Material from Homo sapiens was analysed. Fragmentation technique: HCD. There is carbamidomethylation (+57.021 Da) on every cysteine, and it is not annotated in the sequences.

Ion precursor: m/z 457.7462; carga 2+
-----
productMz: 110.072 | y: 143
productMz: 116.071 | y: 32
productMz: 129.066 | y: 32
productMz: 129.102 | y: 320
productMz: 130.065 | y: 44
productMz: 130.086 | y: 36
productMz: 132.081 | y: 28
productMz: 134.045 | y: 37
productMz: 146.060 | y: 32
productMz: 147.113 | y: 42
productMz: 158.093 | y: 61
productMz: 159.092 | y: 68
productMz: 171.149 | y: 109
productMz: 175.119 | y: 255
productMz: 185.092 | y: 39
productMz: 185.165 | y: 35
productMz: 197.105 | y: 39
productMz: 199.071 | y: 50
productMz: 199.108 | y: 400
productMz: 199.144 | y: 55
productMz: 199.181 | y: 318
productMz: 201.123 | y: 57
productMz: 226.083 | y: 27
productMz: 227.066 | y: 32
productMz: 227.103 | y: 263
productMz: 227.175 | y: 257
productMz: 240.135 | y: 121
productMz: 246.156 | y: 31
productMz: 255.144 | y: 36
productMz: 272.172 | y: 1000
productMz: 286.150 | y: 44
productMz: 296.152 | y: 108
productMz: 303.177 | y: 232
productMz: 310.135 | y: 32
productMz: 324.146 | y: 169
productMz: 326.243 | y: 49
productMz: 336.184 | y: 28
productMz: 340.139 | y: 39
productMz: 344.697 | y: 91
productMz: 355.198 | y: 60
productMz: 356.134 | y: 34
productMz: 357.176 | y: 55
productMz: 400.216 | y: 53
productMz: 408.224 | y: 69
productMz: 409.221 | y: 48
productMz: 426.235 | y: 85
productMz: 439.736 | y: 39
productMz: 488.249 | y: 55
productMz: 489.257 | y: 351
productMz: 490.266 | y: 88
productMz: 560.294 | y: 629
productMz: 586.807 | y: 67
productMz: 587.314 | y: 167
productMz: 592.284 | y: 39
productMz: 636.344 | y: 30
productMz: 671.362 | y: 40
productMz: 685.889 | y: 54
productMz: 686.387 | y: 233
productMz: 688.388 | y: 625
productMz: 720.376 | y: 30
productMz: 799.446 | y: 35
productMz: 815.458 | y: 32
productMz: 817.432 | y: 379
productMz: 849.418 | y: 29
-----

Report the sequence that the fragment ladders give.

The precursor has m/z 457.7462 and charge 2+, which gives a neutral mass of 913.478 Da.

y-ion ladder, read starting at the C-terminus, from H2O plus a proton (19.018):
y1 175.119: +156.101 = R
y2 246.156: +71.037 = A
y3 303.177: +57.021 = G
y4 489.257: +186.080 = W
y5 560.294: +71.037 = A
y6 688.388: +128.094 = K
y7 817.432: +129.044 = E
From the last y ion to the intact peptide (MH+): 97.05 = P

b series, N-terminal end first, starting from the mass of a proton (1.007):
b2 227.103: +226.096 = a gap, perhaps E + P
b3 355.198: +128.095 = K
b4 426.235: +71.037 = A

Result: PEKAWGAR, 913.477 Da (calculated).

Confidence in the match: 99%
Ions assigned:
129.07	internal GA
158.09	y1-NH3
159.09	imm W
175.12	y1
199.11	a2
227.10	b2
246.16	y2
286.15	y3-NH3
303.18	y3
336.18	y6-NH3^2
344.70	y6^2
355.20	b3
400.22	y7-H2O^2
408.22	b4-H2O
409.22	y7^2
426.24	b4
489.26	y4
560.29	y5
671.36	y6-NH3
688.39	y6
817.43	y7